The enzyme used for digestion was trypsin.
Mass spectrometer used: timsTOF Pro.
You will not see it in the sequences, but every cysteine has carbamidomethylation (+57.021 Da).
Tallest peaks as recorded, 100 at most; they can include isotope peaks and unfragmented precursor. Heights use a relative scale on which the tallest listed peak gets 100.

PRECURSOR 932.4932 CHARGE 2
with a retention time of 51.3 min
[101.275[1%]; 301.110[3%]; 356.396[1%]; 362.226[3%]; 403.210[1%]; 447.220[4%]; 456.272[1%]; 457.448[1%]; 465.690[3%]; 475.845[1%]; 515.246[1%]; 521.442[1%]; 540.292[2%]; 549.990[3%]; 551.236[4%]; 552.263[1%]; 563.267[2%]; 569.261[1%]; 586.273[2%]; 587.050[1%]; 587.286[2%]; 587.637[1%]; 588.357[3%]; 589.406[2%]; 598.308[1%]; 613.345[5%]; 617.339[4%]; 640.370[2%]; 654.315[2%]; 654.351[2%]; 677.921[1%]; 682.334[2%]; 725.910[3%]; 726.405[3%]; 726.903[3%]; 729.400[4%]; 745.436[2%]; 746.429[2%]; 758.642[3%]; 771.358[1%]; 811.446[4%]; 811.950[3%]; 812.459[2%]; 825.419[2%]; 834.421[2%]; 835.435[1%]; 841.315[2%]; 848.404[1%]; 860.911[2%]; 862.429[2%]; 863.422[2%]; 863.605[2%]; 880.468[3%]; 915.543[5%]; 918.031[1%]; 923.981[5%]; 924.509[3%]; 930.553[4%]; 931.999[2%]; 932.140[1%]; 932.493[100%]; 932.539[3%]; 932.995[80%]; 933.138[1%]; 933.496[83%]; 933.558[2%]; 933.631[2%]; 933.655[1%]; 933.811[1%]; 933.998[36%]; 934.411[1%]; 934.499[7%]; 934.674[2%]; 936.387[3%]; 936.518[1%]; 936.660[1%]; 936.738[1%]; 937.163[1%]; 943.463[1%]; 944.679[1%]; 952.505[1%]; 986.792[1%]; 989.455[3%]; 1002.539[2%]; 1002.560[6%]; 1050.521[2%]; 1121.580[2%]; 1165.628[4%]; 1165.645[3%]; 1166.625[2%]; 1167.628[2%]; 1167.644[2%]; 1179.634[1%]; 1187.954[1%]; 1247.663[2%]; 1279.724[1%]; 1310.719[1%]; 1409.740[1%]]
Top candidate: NEGITALYSGLKPTMIR, secure
Elemental formula: C82H138N22O25S | Precursor mass error: -11.0 ppm | Bonds covered: 9 of 16 | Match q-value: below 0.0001 | Observed mass: 1862.972 Da | Order not fixed by the main ion series: N1-G3, G10-L11, P13-R17
Peaks accounted for:
301.110 → b3
515.246 → b5
569.261 → b6-NH3
586.273 → b6
617.339 → y5
682.334 → b7-NH3
725.910 → y13²⁺
745.436 → y6
862.429 → b8
915.543 → y8
923.981 → parent-NH3²⁺
989.455 → b10-NH3
1002.560 → y9
1165.645 → y10
1247.663 → b12